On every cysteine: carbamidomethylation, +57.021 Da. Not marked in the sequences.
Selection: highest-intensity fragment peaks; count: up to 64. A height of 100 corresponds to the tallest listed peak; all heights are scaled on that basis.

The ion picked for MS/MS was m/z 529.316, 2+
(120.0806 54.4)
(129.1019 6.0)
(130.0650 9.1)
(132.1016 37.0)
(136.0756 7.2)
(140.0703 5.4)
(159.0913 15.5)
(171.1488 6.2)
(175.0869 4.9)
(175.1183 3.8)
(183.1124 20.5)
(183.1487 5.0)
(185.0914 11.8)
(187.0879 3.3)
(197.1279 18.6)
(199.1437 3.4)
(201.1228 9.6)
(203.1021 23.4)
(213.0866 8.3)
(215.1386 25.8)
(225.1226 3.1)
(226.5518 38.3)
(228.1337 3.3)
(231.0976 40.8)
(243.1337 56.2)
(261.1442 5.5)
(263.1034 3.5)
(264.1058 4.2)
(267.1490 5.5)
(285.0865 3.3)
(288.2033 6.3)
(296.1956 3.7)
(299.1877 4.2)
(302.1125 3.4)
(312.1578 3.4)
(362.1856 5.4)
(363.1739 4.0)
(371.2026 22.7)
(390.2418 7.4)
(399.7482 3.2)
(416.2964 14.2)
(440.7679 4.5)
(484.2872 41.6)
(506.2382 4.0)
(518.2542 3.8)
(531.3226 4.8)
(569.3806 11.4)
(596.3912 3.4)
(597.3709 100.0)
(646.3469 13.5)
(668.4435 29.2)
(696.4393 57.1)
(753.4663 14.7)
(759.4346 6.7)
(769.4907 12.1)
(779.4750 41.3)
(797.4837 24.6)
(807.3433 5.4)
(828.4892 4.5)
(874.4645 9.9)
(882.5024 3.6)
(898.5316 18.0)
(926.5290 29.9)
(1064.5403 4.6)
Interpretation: RVDLIVTEL
Reliability: high
Formula: C47H84N12O15
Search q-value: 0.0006
From protein: 3-oxoacid CoA-transferase, B subunit (Ferpe_0537, H9UAY2)
Organism: Fervidobacterium pennivorans
Peptide ends: one end was not made by the enzyme
Order not shown by the fragments: R1-D3
Assignments: 132.1016 y1, 183.1124 internal VT-18, 201.1228 internal VT, 203.1021 internal TE-28, 213.0866 internal TE-18, 231.0976 internal TE, 243.1337 y2-18, 261.1442 y2, 299.1877 b5^2+, 371.2026 b3, 390.2418 b7-18^2+, 484.2872 b4, 597.3709 b5, 668.4435 a6, 696.4393 b6, 769.4907 a7, 779.4750 b7-18, 797.4837 b7, 898.5316 a8, 926.5290 b8

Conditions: Organism(s): Fervidobacterium pennivorans DSM 9078. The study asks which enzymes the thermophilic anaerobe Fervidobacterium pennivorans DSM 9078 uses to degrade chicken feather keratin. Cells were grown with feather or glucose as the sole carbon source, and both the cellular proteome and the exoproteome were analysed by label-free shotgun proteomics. The digesting enzyme was trypsin. Analysis was carried out on Orbitrap Exploris 480.